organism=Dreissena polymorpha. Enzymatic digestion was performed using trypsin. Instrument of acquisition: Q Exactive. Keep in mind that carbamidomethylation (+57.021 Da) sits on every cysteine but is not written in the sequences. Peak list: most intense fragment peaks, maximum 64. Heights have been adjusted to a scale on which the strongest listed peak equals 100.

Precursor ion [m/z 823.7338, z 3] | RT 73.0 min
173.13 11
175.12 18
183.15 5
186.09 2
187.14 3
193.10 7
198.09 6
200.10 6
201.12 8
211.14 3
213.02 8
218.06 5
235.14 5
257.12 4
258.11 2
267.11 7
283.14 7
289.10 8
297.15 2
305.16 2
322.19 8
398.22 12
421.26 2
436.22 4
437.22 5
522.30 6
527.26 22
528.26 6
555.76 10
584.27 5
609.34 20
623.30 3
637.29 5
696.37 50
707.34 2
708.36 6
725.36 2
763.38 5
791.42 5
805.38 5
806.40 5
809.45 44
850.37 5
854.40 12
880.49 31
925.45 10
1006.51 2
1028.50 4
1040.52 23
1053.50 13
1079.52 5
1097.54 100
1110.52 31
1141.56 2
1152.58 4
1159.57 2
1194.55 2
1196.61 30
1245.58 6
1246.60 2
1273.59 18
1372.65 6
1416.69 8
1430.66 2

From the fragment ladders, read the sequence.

The precursor at m/z 823.7338, charge 3+, has a neutral mass of 2468.180 Da.

y ladder from the C-terminus, baseline water + proton = 19.018:
y1 175.12: +156.10 = R
y2 322.19: +147.07 = F
y3 421.26: +99.07 = V
y4 522.30: +101.04 = T
y5 609.34: +87.04 = S
y6 696.37: +87.03 = S
y7 809.45: +113.08 = L/I
y8 880.49: +71.04 = A
y9 1040.52: +160.03 = C(+57.02)
y10 1097.54: +57.02 = G
y11 1196.61: +99.07 = V
y13 1416.69: +220.08 = possibly G + Y (order not shown)
Whole peptide (MH+) minus the last y ion: 1052.50 = a gap (residues unknown)

b series | from N-terminus | start H+ (1.007):
b? 398.22: +397.21 = a gap (residues unknown)
b? 527.26: +129.04 = E
b? 725.36: +198.10 = possibly P + T (order not shown)
b? 854.40: +129.04 = E
b? 925.45: +71.05 = A
b? 1053.50: +128.05 = Q
b? 1110.52: +57.02 = G
b? 1273.59: +163.07 = Y
b? 1372.65: +99.06 = V

These steps get as far as <gap 397.21>E<gap 198.10>EAQGYVGCALSSTVFR, leaving the gaps open. Each L may be isoleucine.

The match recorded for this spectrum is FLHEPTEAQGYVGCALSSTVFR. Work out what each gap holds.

- FLH: calculated 397.211, observed 397.21
- PT: calculated 198.100, observed 198.10
The peptide's calculated mass is 2468.179 Da.

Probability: 99%
Assignments: 173.13 (int(LS-CO)) | 175.12 (y1) | 186.09 (int(QG)) | 200.10 (int(AQ)) | 201.12 (int(LS)) | 218.06 (int(GC)) | 257.12 (int(AQG)) | 267.11 (int(HE)) | 289.10 (int(GCA)) | 305.16 (y2-NH3) | 322.19 (y2) | 398.22 (b3) | 421.26 (y3) | 522.30 (y4) | 527.26 (b4) | 555.76 (b10++) | 584.27 (int(PTEAQG)) | 609.34 (y5) | 637.29 (b11++) | 696.37 (y6) | 707.34 (b6-H2O) | 725.36 (b6) | 809.45 (y7) | 854.40 (b7) | 880.49 (y8) | 925.45 (b8) | 1040.52 (y9) | 1053.50 (b9) | 1079.52 (y10-H2O) | 1097.54 (y10) | 1110.52 (b10) | 1196.61 (y11) | 1273.59 (b11) | 1372.65 (b12) | 1416.69 (y13)